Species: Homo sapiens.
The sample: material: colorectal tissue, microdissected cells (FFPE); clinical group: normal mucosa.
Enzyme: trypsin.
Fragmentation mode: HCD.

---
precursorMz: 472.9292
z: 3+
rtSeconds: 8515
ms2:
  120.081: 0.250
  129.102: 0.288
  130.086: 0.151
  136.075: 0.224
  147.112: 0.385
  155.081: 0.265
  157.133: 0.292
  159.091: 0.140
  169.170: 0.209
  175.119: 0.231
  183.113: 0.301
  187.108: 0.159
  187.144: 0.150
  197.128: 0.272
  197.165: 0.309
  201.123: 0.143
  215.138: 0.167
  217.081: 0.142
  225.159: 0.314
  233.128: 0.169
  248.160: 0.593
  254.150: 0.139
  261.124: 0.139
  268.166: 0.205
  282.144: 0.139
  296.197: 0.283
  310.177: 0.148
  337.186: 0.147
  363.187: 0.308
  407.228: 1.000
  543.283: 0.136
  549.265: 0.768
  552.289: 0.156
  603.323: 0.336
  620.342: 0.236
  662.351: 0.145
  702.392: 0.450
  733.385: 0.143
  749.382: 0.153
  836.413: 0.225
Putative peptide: LTVPGLSENVPYK
Estimated confidence: near certain
Modified residues: none | Formula: C65H105N15O20 | Matched intensity: 41% | Backbone bonds with an ion: 8 of 12 | Protein match: Integrin beta-4 (ITGB4, P16144) | Position in protein: 1701-1713 | Taxon: Homo sapiens | Observed mass: 1415.766 Da
Fragment matches: 147.112 is y1 | 310.177 is y2 | 407.228 is y3 | 620.342 is y5 | 749.382 is y6 | 836.413 is y7 | 552.289 is y10++ | 215.138 is b2 | 129.102 is y1-H2O | 130.086 is y1-NH3 | 543.283 is y10-H2O++ | 197.128 is b2-H2O | 296.197 is b3-H2O | 187.144 is a2 | 254.150 is int. VPG | 268.166 is int. PGL | 136.075 is immonium Y